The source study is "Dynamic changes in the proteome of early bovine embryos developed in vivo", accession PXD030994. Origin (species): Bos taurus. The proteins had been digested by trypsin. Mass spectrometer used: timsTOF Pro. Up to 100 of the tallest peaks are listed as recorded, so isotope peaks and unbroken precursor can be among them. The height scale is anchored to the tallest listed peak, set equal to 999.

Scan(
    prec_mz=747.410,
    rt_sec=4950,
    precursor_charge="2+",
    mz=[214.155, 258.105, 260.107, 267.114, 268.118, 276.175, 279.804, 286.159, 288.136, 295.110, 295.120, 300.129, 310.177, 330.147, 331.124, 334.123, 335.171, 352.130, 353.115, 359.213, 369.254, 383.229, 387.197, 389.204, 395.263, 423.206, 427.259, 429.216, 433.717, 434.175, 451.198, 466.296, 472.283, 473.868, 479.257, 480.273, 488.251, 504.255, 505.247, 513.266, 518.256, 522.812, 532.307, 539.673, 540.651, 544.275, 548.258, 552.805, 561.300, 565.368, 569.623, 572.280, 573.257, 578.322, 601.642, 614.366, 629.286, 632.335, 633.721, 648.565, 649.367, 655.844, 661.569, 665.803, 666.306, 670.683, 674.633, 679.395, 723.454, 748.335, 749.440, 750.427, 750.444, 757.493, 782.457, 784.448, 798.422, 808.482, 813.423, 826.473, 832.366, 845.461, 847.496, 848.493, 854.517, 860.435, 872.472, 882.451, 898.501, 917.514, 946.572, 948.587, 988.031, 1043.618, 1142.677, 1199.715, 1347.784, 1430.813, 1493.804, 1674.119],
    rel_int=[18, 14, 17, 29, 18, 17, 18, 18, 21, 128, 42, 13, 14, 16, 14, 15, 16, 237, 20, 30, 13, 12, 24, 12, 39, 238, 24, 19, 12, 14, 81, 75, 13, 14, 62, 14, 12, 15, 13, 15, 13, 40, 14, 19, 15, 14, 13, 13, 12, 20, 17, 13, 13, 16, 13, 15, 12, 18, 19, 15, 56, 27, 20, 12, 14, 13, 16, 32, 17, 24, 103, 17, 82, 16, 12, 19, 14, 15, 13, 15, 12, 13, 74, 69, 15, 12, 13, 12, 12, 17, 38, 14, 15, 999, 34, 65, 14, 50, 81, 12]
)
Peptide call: M(ox)FGVPVVVAVNAFK, probability 0.99
Explained intensity: 63% | Bond coverage: 8 of 13 | From protein: C-1-tetrahydrofolate synthase, cytoplasmic (MTHFD1, A4FUD0) | Residues: 747-760 | Species: Bos taurus | Precursor neutral mass: 1492.805 Da | Order not fixed by the main ion series: M1-F2, N11-K14
Peak labels:
ion	m/z
a(2)	267.114
b(2)	295.110
b(3)-18	334.123
b(3)	352.130
b(4)-64	387.197
int(VPVV)	395.263
a(4)	423.206
b(4)	451.198
int(PVVVA)	466.296
y(4)	479.257
b(5)	548.258
y(5)-17	561.300
int(PVVVAV)	565.368
y(5)	578.322
y(6)-17	632.335
y(6)	649.367
b(8)	845.461
y(8)	847.496
y(8) M+1	848.493
b(9)-18	898.501
y(9)	946.572
y(10)	1043.618
y(11)	1142.677
y(12)	1199.715
prec	1493.804